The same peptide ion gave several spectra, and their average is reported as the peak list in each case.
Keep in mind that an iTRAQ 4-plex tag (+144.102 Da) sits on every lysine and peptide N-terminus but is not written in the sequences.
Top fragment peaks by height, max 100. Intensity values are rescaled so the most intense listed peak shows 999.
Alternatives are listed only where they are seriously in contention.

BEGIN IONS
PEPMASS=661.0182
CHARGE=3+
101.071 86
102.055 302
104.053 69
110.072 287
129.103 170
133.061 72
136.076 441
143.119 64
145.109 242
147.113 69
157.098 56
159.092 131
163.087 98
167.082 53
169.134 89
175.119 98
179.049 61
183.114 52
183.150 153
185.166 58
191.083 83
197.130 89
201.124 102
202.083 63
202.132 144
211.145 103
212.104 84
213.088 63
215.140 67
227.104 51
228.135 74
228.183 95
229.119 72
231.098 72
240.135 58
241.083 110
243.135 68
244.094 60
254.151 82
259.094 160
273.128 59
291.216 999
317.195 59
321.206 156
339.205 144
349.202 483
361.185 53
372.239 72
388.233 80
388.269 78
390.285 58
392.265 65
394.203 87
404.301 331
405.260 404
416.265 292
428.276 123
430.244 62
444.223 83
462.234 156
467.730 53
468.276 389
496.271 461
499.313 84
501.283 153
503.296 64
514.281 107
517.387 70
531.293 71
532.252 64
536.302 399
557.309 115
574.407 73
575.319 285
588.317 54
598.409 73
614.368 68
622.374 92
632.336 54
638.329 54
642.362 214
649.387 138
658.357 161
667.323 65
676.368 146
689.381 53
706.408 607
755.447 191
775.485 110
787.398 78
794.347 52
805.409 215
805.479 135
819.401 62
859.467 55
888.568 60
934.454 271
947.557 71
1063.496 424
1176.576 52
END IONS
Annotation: 291.216 -> y1+ +K, 405.260 -> y2+ +N, 536.302 -> y3+ +M, 649.387 -> y4+ +L, 706.408 -> y5+ +G, 805.479 -> y6+ +V, 361.185 -> b2+ +SE, 462.234 -> b3+ +T, 575.319 -> b4+ +I, 676.368 -> b5+ +T, 805.409 -> b6+ +E, 934.454 -> b7+ +E, 1063.496 -> b8+ +E, 1176.576 -> b9+ +L, 388.233 -> y2-NH3+, 689.381 -> y5-NH3+, 444.223 -> b3-H2O+, 557.309 -> b4-H2O+, 658.357 -> b5-H2O+, 787.398 -> b6-H2O+, 102.055 -> E immonium, 104.053 -> M immonium, 145.109 -> tag ion
Putative peptide: SETITEEELVGLMNK
Confidence: secure, 99%
Modifications: only the fixed ones; Theoretical neutral mass: 1980.0329 Da; Share of listed intensity explained: 39%; Bonds covered: 13 of 14

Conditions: Organism of origin: Plasmodium falciparum. Fragment ions were generated by HCD.